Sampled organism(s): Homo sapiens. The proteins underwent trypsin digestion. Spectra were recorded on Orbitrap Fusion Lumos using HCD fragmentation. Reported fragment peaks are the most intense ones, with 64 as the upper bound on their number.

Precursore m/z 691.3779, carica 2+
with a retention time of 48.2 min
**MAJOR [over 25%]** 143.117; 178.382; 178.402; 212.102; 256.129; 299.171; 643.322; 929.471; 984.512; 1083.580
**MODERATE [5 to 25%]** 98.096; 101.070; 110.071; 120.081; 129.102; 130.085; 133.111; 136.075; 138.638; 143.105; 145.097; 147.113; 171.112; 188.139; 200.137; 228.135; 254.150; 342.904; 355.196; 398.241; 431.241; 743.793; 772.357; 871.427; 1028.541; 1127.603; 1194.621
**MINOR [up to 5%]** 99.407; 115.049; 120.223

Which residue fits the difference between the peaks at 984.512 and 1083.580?
A difference of 99.068 is observed; it matches valine (V), residue mass 99.068.

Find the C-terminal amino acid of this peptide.
It is lysine (K).

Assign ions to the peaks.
[(147.113, "y1 +K"), (431.241, "y3 +HF"), (643.322, "y5 +PD"), (772.357, "y6 +E"), (871.427, "y7 +V"), (984.512, "y8 +L"), (1083.580, "y9 +V"), (171.112, "b1 +(cam)-I"), (299.171, "b2 +Q"), (398.241, "b3 +V"), (129.102, "y1-H2O"), (130.085, "y1-NH3"), (1194.621, "y10-NH3"), (143.117, "a1"), (200.137, "int. QV-CO"), (228.135, "int. QV"), (101.070, "immonium Q"), (110.071, "immonium H"), (120.081, "immonium F")]

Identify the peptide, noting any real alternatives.
- (cam)-IQVLVEPDHFK, 0.85
- none of these, 0.15

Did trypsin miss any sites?
It has none.

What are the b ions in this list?
b1, b2 and b3.